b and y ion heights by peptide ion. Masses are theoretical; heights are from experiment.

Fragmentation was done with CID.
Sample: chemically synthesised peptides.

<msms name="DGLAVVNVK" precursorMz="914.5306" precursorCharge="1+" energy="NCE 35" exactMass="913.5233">
<mz_array>799.50 768.43 459.29 456.25 360.22 558.36 669.36 555.31 357.18 629.40 742.48 286.14</mz_array>
<intensity_array>100 76 37 22 20 20 16 15 11 10 5 2</intensity_array>
<annotation>"y_8" "b_8" "y_4" "b_5" "y_3" "y_5" "b_7" "b_6" "b_4" "y_6" "y_7" "b_3"</annotation>
</msms>

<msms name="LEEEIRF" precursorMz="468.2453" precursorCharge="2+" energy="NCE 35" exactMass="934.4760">
<mz_array>693.36 243.13 385.71 564.31 770.40 435.27 322.19 372.18 822.40 411.70 166.09 501.22 614.30 347.18</mz_array>
<intensity_array>100 44 20 13 13 12 11 8 8 7 6 5 3 2</intensity_array>
<annotation>"y_5" "b_2" "b_6^2" "y_4" "b_6" "y_3" "y_2" "b_3" "y_6" "y_6^2" "y_1" "b_4" "b_5" "y_5^2"</annotation>
</msms>

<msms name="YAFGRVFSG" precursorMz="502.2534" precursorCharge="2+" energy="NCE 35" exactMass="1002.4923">
<mz_array>769.40 464.74 385.20 235.11 622.33 841.44 421.22 694.37 382.18 840.44 163.07 310.14 409.21 439.20 565.31 595.30 347.69 311.67</mz_array>
<intensity_array>100 73 41 32 31 31 12 12 10 7 6 6 5 5 4 4 2 1</intensity_array>
<annotation>"y_7" "b_8^2" "y_7^2" "b_2" "y_6" "b_7" "b_7^2" "b_6" "b_3" "y_8" "y_2" "y_3" "y_4" "b_4" "y_5" "b_5" "b_6^2" "y_6^2"</annotation>
</msms>

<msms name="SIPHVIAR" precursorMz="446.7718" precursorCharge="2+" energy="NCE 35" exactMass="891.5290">
<mz_array>346.71 692.42 298.18 458.31 175.12 201.12 359.24 435.24 595.37</mz_array>
<intensity_array>100 12 5 3 2 2 2 1 1</intensity_array>
<annotation>"y_6^2" "y_6" "b_3" "y_4" "y_1" "b_2" "y_3" "b_4" "y_5"</annotation>
</msms>

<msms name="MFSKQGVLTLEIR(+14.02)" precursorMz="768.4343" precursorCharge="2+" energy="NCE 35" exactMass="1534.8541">
<mz_array>758.48 914.57 1042.63 622.30 629.38 585.86 645.39 702.91 302.22 857.55 891.48 1234.65 544.35 494.24 778.39 992.52 1105.61 1347.73 366.15 431.26 679.32 617.83 1257.75 553.31 674.37 1170.72 389.70 429.28 496.77 279.12 446.24 521.82 340.17</mz_array>
<intensity_array>100 90 78 46 34 23 22 18 17 14 14 13 12 9 9 9 9 9 7 7 7 6 6 5 5 5 4 4 3 2 2 2 1</intensity_array>
<annotation>"y_6" "y_8" "y_9" "b_5" "y_11^2" "y_10^2" "y_5" "y_12^2" "y_2" "y_7" "b_8" "b_11" "y_4" "b_4" "b_7" "b_9" "b_10" "b_12" "b_3" "y_3" "b_6" "b_11^2" "y_11" "b_10^2" "b_12^2" "y_10" "b_7^2" "y_7^2" "b_9^2" "b_2" "b_8^2" "y_9^2" "b_6^2"</annotation>
</msms>

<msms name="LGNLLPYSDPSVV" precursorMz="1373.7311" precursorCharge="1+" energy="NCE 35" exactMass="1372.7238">
<mz_array>863.41 1256.65 973.50 976.50 511.32 771.44 401.24 858.47 1157.58 1203.63 1089.58 1070.55 516.27</mz_array>
<intensity_array>100 68 33 15 6 6 5 4 4 4 3 2 1</intensity_array>
<annotation>"y_8" "b_12" "b_9" "y_9" "b_5" "b_7" "y_4" "b_8" "b_11" "y_11" "y_10" "b_10" "y_5"</annotation>
</msms>

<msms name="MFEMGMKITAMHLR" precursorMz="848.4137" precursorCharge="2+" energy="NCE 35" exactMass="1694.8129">
<mz_array>728.39 841.47 969.57 1157.63 644.84 627.34 709.36 968.44 1521.71 408.16 556.30 727.26 1100.61 425.26 782.89 1288.67 596.22 1069.49 1140.53 1408.62 279.12 288.20 579.32 1271.57 1417.71</mz_array>
<intensity_array>100 86 67 52 33 29 29 29 29 19 19 19 19 14 14 14 10 10 10 10 5 5 5 5 5</intensity_array>
<annotation>"y_6" "y_7" "y_8" "y_10" "y_11^2" "y_5" "y_12^2" "b_8" "b_13" "b_3" "y_4" "b_6" "y_9" "y_3" "y_13^2" "y_11" "b_5" "b_9" "b_10" "b_12" "b_2" "y_2" "y_10^2" "b_11" "y_12"</annotation>
</msms>